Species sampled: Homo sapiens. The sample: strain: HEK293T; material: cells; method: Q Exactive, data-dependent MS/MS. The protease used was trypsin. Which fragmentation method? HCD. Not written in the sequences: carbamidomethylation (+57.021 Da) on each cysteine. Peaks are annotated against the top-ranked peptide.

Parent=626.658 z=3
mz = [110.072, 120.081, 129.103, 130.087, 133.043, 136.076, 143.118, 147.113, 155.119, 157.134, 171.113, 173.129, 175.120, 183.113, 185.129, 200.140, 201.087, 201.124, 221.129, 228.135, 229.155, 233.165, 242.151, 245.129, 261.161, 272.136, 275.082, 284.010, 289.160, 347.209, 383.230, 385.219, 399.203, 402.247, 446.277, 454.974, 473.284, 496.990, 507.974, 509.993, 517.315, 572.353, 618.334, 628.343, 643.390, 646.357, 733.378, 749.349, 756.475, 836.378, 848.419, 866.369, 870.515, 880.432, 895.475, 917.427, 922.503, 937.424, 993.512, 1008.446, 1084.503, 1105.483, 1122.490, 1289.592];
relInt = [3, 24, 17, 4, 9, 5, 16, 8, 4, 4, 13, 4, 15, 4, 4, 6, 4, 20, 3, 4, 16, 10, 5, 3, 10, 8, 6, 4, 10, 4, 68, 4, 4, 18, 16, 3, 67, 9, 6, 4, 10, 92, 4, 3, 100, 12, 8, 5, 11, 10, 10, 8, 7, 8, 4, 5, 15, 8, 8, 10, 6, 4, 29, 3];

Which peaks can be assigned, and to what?
175.120 (y1+ +R), 289.160 (y2+ +N), 402.247 (y3+ +L), 473.284 (y4+ +A), 572.353 (y5+ +V), 643.390 (y6+ +A), 756.475 (y7+ +L), 870.515 (y8+ +N), 347.209 (b3+ +KFA), 446.277 (b4+ +V), 517.315 (b5+ +A), 646.357 (b6+ +E), 848.419 (b8+ +SD), 1008.446 (b9+ +C), 1122.490 (b10+ +N), 272.136 (y2-NH3+), 385.219 (y3-NH3+), 628.343 (b6-H2O+), 1289.592 (b12-NH3+), 143.118 (int(AV-CO)), 157.134 (int(LA-CO)), 171.113 (int(AV)), 185.129 (int(LA)), 200.140 (int(NL-CO)), 201.087 (int(AE)), 228.135 (int(NL)), 242.151 (int(AVA)), 275.082 (int(CN)), 120.081 (imm. F), 133.043 (imm. C(cam))

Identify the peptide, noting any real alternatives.
KFAVAESDCNLAVALNR [firm]

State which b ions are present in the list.
b3, b4, b5, b6, b8, b9 and b10.